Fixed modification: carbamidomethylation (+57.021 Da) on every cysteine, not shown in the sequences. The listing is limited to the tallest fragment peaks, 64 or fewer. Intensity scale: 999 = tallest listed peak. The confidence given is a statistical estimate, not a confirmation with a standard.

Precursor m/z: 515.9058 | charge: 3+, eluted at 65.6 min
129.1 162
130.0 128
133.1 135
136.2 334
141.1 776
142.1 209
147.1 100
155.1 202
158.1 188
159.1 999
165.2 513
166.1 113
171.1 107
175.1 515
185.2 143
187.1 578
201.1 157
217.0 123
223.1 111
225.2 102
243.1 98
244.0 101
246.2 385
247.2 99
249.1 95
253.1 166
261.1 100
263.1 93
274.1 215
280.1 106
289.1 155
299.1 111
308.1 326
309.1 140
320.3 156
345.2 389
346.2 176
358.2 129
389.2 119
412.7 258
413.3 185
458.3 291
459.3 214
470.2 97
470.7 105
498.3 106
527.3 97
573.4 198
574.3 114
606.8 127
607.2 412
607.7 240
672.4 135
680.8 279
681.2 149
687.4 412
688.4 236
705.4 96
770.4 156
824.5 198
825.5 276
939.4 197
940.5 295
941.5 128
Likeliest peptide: GEFCIDHNDIAVR
Match probability: 99%
Error: -5.6 ppm
Matched intensity: 39%
Bonds covered: 11 of 12
From protein: NAD(P) transhydrogenase, mitochondrial (AB1Y20_018514, A0AB34JNV4)
Residues: 377-389
Organism: Prymnesium parvum
Observed mass: 1544.696 Da
Residues the ladder does not order: G1-E2
Matched peaks: 158.1 (y(1)-NH3) | 159.1 (a(2)) | 175.1 (y(1)) | 187.1 (b(2)) | 274.1 (y(2)) | 345.2 (y(3)) | 412.7 (y(7)^2+) | 458.3 (y(4)) | 470.7 (y(8)^2+) | 527.3 (y(9)^2+) | 573.4 (y(5)) | 606.8 (y(10)^2+) | 607.2 (b(5)) | 687.4 (y(6)) | 688.4 (y(6) isotope) | 824.5 (y(7)) | 939.4 (y(8))

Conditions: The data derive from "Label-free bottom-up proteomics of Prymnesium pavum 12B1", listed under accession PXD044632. Material from Prymnesium parvum was analysed. Lyophilized cells lysed in urea/SDS buffer, sonicated, reduced (DTT), alkylated (IAA), trypsin digested; nanoLC C18 (150 mm) 183-min gradient, Orbitrap Fusion positive mode, data-dependent HCD with ion-trap MS2. Experimental condition: strain: 12B1; material: lyophilized cell pellet; extract: tryptic peptides (urea/SDS lysate). Digestion enzyme: trypsin. Mass spectrometer: Orbitrap Fusion. Fragmentation method: HCD. Low-resolution MS/MS; allow 0.5 m/z on fragment masses.